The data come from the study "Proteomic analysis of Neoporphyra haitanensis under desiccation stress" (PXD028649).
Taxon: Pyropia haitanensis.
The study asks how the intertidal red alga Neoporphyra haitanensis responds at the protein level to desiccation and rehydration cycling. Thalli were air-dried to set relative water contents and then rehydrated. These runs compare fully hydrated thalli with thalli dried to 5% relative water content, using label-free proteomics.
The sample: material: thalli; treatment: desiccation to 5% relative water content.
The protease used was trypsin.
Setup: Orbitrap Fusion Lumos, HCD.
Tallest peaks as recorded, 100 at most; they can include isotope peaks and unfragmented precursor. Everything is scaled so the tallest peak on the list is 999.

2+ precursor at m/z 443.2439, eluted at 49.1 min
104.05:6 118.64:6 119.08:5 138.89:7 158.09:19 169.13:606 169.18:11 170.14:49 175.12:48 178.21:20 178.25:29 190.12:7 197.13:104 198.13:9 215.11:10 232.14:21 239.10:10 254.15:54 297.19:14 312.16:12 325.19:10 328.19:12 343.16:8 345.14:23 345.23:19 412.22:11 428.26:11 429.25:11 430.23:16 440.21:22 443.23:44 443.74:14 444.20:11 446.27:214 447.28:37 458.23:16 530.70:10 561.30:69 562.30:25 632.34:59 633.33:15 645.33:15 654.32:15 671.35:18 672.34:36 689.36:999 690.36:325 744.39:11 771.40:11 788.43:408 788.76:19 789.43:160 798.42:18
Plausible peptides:
#1 PVGADTLGR (near certain, 99%)
Modified residues: none
Formula: C37H64N12O13
Calculated mass: 884.4716 Da
Precursor error: +1.9 ppm
Protein match: ATP synthase subunit beta, chloroplastic (atpB, M9PRR3)
Neutral mass: 884.473 Da
Order not fixed by the main ion series: none
Fragment annotation: 158.09 (y1-NH3), 169.13 (a2), 170.14 (a2 M+1), 175.12 (y1), 197.13 (b2), 215.11 (y2-NH3), 232.14 (y2), 254.15 (b3), 297.19 (a4), 325.19 (b4), 345.14 (int GADT), 345.23 (y3), 412.22 (a5), 428.26 (y4-H2O), 429.25 (y4-NH3), 440.21 (b5), 446.27 (y4), 447.28 (y4 M+1), 561.30 (y5), 562.30 (y5 M+1), 632.34 (y6), 671.35 (y7-H2O), 672.34 (y7-NH3), 689.36 (y7), 690.36 (y7 M+1), 771.40 (y8-NH3), 788.43 (y8), 789.43 (y8 M+1)